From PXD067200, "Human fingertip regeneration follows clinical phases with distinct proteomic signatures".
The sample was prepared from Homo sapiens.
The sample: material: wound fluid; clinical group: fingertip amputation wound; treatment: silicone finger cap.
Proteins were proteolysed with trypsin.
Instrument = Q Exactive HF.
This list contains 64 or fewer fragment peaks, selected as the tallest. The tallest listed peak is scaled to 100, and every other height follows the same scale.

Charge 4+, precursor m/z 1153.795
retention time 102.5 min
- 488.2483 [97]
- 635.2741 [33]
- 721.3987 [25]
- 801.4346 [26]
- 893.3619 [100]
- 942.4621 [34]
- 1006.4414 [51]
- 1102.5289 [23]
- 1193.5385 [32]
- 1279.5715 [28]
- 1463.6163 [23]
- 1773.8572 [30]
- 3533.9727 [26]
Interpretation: LEPGKEYLIMGLDGATYDLEGHPQYLLDSNSWIEEM[Oxidation]PSER
Confidence in the match: 60%
Fragment annotation: y4 = 488.2483; y5 = 635.2741; y7 = 893.3619; y8 = 1006.4414; y10 = 1279.5715; y12-NH3 = 1463.6163; y20-H2O²⁺ = 1193.5385